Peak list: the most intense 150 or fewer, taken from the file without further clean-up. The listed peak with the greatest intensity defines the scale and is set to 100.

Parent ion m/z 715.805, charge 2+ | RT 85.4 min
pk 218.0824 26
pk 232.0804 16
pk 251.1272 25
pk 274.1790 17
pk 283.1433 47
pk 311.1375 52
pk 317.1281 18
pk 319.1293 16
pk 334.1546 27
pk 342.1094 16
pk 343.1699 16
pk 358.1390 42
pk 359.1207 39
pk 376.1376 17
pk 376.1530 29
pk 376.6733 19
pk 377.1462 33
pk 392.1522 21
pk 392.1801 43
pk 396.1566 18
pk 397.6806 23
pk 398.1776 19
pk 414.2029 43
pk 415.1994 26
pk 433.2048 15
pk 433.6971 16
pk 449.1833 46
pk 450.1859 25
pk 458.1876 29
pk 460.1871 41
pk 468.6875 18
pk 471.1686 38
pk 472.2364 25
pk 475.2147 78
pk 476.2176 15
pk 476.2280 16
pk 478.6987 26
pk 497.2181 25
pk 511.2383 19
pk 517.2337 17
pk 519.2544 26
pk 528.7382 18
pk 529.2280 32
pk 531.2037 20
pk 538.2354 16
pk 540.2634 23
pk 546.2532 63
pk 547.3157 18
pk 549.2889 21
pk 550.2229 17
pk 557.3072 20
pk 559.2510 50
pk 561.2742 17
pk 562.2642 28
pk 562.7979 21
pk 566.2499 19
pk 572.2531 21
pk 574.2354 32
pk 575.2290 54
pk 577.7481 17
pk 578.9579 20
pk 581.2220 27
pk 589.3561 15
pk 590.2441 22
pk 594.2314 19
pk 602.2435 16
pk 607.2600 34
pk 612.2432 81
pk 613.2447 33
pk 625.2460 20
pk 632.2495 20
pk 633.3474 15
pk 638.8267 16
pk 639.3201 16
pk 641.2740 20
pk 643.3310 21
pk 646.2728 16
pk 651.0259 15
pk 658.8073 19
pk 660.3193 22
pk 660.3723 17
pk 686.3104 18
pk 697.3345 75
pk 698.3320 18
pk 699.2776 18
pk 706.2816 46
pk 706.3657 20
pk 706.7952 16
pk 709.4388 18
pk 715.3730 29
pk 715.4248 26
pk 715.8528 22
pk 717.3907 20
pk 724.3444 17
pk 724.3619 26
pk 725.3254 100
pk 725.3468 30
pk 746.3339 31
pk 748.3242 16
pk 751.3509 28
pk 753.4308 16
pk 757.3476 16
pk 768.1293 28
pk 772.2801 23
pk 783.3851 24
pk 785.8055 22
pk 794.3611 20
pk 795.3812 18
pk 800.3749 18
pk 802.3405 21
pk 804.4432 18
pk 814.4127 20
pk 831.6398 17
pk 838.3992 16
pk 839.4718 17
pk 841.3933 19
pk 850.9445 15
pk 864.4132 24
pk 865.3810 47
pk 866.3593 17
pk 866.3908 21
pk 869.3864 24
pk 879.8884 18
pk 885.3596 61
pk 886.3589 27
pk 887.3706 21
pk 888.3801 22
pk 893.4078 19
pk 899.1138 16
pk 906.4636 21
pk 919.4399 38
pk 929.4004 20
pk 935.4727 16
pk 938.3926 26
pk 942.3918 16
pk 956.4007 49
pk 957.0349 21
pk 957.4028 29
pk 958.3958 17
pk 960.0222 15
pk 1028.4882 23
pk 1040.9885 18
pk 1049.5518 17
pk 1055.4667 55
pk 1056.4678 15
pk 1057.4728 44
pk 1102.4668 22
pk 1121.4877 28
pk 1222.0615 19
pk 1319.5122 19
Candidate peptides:
1. YFWDLC(+57.02)AVGDAN (prob. 0.99)
Formula: C65H87N15O20S
Monoisotopic mass: 1429.5973 Da
Explained intensity: 36%
Backbone bonds with an ion: 8 of 11
Precursor neutral mass: 1429.595 Da
Termini: one end was not made by the enzyme
Ions assigned: y3 = 319.1293, y4 = 376.1530, y5 = 475.2147, y6 = 546.2532, y7 = 706.2816, b2 = 311.1375, b3 = 497.2181, b4 = 612.2432, b5 = 725.3254, b6 = 885.3596, b7 = 956.4007, b8 = 1055.4667, y4-H2O = 358.1390, y4-NH3 = 359.1207, y5-NH3 = 458.1876, y6-NH3 = 529.2280, y8-NH3 = 802.3405, y10-H2O = 1102.4668, b4-H2O = 594.2314, b7-H2O = 938.3926, a2 = 283.1433, a5 = 697.3345, parent-H2O(2+) = 706.7952, internal-WDL = 415.1994, internal-FWD = 449.1833, internal-DLC(+57.02)A = 460.1871, internal-FWDL = 562.2642, internal-WDLC(+57.02) = 575.2290, internal-FWD iso1 = 450.1859, y5 iso1 = 476.2176, b4 iso1 = 613.2447, a5 iso1 = 698.3320, b6 iso1 = 886.3589, b7 iso1 = 957.4028, b8 iso1 = 1056.4678

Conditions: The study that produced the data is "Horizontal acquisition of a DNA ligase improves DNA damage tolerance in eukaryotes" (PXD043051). organism=Adineta vaga. Conditions of this sample: material: whole animal soluble protein extract. Peptides were produced with trypsin as the protease. Run on timsTOF Pro.